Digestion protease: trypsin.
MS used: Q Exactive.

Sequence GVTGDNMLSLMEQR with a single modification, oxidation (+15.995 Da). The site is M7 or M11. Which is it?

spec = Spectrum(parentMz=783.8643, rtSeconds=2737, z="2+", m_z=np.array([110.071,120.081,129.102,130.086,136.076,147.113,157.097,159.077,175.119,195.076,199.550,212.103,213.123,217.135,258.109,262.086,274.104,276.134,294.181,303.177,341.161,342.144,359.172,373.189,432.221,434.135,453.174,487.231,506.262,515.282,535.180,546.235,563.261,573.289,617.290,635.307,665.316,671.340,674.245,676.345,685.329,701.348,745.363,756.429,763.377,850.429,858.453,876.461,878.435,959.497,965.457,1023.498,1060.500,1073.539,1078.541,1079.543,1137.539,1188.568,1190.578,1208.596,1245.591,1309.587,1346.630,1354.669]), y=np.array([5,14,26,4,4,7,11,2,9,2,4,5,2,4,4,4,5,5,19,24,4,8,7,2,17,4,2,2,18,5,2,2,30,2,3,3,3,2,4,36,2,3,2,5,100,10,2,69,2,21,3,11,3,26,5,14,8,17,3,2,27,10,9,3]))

The site is M7, and the peptide is written GVTGDNM[Oxidation]LSLMEQR. M7 fits y5 at 676.345, y6 at 763.377 and y7 at 876.461; the alternative, M11, fails to.

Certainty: 85%
Runners-up: GVTGDNM[Oxidation]ISLMEQR 10%
Matched peaks, taking the likeliest candidate: 129.102 a2; 157.097 b2; 159.077 int. TG; 175.119 y1; 258.109 int. EQ; 262.086 int. NM[Oxidation]; 274.104 int. TGD; 303.177 y2; 432.221 y3; 434.135 int. GDNM[Oxidation]; 546.235 y4-NH3; 563.261 y4; 674.245 b7-NH3; 676.345 y5; 745.363 y6-H2O; 763.377 y6; 858.453 y7-H2O; 876.461 y7; 959.497 y8-CH4SO; 1023.498 y8; 1073.539 y9-CH4SO; 1137.539 y9; 1188.568 y10-CH4SO; 1245.591 y11-CH4SO; 1309.587 y11; 1346.630 y12-CH4SO
Likely co-fragmented peptide: NPFQLDSKEPDFK (2+, m/z 782.89): 147.113 y1; 212.103 b2; 294.181 y2; 359.172 b3; 487.231 b4; 506.262 y4; 635.307 y5; 850.429 y7; 965.457 y8; 1078.541 y9